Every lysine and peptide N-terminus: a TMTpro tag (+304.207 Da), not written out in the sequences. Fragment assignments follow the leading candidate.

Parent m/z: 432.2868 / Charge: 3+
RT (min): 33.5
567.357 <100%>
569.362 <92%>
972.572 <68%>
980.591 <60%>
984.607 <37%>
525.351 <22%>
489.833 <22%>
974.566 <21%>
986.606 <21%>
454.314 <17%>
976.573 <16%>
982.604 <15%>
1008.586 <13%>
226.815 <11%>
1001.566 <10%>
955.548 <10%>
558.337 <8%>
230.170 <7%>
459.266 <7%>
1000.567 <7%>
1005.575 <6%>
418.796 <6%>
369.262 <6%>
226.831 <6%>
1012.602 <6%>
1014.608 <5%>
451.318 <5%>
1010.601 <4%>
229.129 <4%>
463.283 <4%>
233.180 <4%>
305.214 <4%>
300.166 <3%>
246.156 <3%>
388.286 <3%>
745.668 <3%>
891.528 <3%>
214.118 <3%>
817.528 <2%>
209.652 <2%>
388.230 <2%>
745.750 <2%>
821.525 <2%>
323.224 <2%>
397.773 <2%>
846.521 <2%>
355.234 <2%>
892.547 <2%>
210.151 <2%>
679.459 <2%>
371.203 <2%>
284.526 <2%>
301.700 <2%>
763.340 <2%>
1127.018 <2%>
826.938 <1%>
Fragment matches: y2+ +AR = 246.156; y4+ +AA = 388.230; y5+ +A = 459.266; y6+ +V = 558.337; b1++ +K = 369.262; b2++ +V = 418.796; b3++ +A = 454.314; b4++ +A = 489.833; b5++ +A = 525.351; y2-NH3+ = 229.129; y3-NH3+ = 300.166; y4-NH3+ = 371.203; whole tag = 305.214
Proposed peptide: KVAAAAR, probability 99%
Modified residues: only the fixed ones
Calculated mass: 1293.8378 Da
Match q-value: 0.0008
Protein match: Methylisocitrate lyase (Bd2502, Q6MKA5)
Residues: 143-149
Measured neutral mass: 1293.839 Da
Residues the ladder does not order: A6-R7

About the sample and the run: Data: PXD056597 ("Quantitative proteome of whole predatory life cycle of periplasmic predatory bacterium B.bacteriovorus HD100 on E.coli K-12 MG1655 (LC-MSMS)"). The sample under study is from Bdellovibrio bacteriovorus HD100. Conditions of this sample: strain: HD100 and K-12 MG1655; material: cell pellet; genotype: wild type; medium: Ca/HEPES buffer. Protein cleavage by trypsin. Instrument | Orbitrap Fusion Lumos.